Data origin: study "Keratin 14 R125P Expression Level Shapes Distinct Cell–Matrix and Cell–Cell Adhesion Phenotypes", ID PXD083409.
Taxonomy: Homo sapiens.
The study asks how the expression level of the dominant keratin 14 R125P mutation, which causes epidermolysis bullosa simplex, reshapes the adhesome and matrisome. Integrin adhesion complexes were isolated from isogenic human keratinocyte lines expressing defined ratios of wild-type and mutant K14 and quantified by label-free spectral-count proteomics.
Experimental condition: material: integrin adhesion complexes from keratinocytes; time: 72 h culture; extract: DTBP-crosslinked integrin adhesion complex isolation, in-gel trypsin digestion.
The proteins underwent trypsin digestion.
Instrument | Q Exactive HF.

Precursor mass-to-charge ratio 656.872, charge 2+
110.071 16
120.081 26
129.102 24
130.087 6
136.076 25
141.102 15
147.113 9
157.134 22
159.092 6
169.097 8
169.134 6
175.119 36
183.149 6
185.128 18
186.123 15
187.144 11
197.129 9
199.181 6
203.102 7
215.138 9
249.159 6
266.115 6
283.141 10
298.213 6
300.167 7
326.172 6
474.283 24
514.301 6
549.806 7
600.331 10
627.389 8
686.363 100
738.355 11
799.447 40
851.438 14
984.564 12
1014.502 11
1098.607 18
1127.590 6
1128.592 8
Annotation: 175.119 y1, 474.283 y3, 686.363 y5, 799.447 y6, 984.564 y7, 1098.607 y8, 549.806 y8++, 600.331 y9++, 215.138 b2, 514.301 b4, 627.389 b5, 197.129 b2-H2O, 187.144 a2, 300.167 internal-NK[+57.0215], 326.172 internal-LPD, 159.092 W immonium
Proposed peptides: {"LTNK[+57.0215]LPDLWR": 0.90}
Molecular formula: C60H97N17O16
Theoretical neutral mass: 1311.7299 Da
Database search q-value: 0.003
Protein match: Laminin subunit alpha-3 (LAMA3, Q16787)
Residues: 2342-2351
Organism: Homo sapiens
Order taken from the database: P6-D7, L8-W9